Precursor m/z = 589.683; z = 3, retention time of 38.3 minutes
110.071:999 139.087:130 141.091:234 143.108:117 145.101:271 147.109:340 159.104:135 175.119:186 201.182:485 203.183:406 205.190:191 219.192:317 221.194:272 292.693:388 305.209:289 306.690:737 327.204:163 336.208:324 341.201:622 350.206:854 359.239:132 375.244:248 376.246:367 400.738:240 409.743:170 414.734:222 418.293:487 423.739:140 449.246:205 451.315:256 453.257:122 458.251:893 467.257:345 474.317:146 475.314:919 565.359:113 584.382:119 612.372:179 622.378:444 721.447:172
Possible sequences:
1. (+304.21)-LGHSFSLVGNK(+304.21), 99%
Mods: an iTRAQ 8-plex tag on the N-terminus and an iTRAQ 8-plex tag on K11
Calculated mass: 1766.0300 Da
Protein match: Host cell factor C1 (HCFC1, A0A452DLE3)
Species: Capra hircus
Residues whose order the peaks leave open: none
Labelled peaks: 110.071 (imm H) | 305.209 (cleaved tag) | 306.690 (b(3)++) | 341.201 (b(4)-H2O++) | 350.206 (b(4)++) | 414.734 (b(5)-H2O++) | 418.293 (b(1)) | 423.739 (b(5)++) | 451.315 (y(1)) | 458.251 (b(6)-H2O++) | 467.257 (b(6)++) | 475.314 (b(2)) | 565.359 (y(2)) | 584.382 (a(3)) | 612.372 (b(3)) | 622.378 (y(3)) | 721.447 (y(4))

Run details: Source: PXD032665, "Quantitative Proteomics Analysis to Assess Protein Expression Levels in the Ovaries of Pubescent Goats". Sample: Capra hircus. Sample conditions: strain: Anhui white goat; material: ovary; itraq mix: prepubertal and pubertal ovaries. Enzymatic digestion was performed using trypsin. Tandem mass spectra were obtained on Q Exactive HF.